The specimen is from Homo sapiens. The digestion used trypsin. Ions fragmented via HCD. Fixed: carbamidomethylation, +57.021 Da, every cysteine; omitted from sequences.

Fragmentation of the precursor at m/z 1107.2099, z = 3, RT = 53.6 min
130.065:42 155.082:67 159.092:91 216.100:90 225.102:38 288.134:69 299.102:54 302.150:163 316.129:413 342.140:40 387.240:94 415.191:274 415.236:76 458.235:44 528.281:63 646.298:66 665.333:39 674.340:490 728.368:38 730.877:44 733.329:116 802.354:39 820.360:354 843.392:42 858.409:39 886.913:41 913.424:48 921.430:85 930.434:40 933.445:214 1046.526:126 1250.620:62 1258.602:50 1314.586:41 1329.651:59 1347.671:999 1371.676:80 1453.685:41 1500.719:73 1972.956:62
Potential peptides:
- WEVIAEDGTKEIESQGSIPGFLISSGMSSHK [very strong, 99%]
Modifications: none; Formula: C145H227N37O50S; Intensity explained: 84%; Backbone bonds with an ion: 18 of 30; Protein: Transcription initiation factor TFIID subunit 7-like (TAF7L, Q5H9L4); Protein positions: 280-310; Protein's organism: Homo sapiens
Marked peaks: 155.082 [int. PG]; 159.092 [immonium W]; 288.134 [a2]; 302.150 [int. PGF]; 316.129 [b2]; 415.236 [int. IPGF]; 458.235 [y4]; 528.281 [b4]; 646.298 [y6]; 665.333 [y13-H2O^2+]; 674.340 [y13^2+]; 728.368 [b6]; 730.877 [y14^2+]; 733.329 [y7]; 802.354 [y8-H2O]; 820.360 [y8]; 843.392 [b7]; 858.409 [b15^2+]; 886.913 [b16^2+]; 921.430 [b17-H2O^2+]; 930.434 [b17^2+]; 933.445 [y9]; 1046.526 [y10]; 1250.620 [y12]; 1258.602 [b11]; 1329.651 [y13-H2O]; 1347.671 [y13]; 1371.676 [b12]; 1500.719 [b13]; 1972.956 [b18]